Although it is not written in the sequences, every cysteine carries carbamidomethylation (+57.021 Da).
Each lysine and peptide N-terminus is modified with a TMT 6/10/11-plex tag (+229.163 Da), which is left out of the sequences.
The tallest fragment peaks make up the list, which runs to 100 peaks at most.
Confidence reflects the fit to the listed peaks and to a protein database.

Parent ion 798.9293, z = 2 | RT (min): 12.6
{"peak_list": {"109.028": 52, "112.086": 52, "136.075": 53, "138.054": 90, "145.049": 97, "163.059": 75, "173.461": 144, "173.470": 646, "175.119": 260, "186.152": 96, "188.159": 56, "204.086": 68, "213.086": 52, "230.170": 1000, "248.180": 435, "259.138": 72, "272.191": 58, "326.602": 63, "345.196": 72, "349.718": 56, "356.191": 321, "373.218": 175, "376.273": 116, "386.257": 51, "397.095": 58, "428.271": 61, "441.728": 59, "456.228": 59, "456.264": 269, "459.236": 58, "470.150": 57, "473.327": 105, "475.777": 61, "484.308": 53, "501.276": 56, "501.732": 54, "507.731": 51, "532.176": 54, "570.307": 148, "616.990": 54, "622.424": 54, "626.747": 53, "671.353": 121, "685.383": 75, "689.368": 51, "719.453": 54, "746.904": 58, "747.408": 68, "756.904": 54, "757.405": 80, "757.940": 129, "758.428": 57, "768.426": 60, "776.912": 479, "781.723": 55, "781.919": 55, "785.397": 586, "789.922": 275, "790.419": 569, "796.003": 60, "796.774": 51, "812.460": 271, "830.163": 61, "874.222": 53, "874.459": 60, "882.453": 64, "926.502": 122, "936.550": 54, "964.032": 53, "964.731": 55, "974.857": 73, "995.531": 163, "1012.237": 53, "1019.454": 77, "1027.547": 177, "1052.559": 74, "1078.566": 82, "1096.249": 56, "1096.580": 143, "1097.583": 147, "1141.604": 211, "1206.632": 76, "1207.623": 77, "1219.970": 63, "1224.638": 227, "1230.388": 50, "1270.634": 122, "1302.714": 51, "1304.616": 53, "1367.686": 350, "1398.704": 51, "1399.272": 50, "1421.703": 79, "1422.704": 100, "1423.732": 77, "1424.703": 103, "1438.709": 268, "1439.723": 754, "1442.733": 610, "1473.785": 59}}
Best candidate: PENTNPITQPTR
Probability: 0.99
Theoretical neutral mass: 1595.8470 Da; Mass error: -1.9 ppm; Backbone bonds with an ion: 10 of 11; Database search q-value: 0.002; Protein match: Peptidase C14 caspase domain-containing protein (CTHT_0074520, G0SI51); Protein positions: 165-176; Protein's organism: Chaetomium thermophilum; Precursor neutral mass: 1595.844 Da; Termini: one end was not made by the enzyme
Matched peaks: 230.17 -> tag ion; 785.40 -> b5; 790.42 -> p-NH3 2+; 356.19 -> y3-NH3; 789.92 -> p-H2O 2+; 812.46 -> y7; 456.26 -> b2; 175.12 -> y1; 1224.64 -> b9; 1027.55 -> y9; 373.22 -> y3; 995.53 -> b7; 570.31 -> b3; 1097.58 -> b8 isotope; 1096.58 -> b8; 926.50 -> y8; 1270.63 -> y11; 671.35 -> b4; 1078.57 -> b8-H2O; 757.41 -> a5; 1206.63 -> b9-H2O; 259.14 -> y2-NH3; 882.45 -> b6; 428.27 -> a2; 501.28 -> y4; 112.09 -> imm(R-NH3)

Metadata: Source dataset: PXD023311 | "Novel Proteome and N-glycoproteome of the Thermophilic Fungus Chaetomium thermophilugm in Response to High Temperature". The sample comes from Thermochaetoides thermophila. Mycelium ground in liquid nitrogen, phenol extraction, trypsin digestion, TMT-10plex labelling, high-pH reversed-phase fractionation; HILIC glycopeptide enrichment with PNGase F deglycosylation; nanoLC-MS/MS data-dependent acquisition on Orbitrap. Sample details: strain: CGMCC 3.17990; material: mycelium; medium: CCM medium; time: 3 days growth; temperature: 30, 50 and 55 °C mixed in one TMT set; fraction: 16. The protease used was trypsin. How were the spectra acquired? On Q Exactive Plus, using HCD.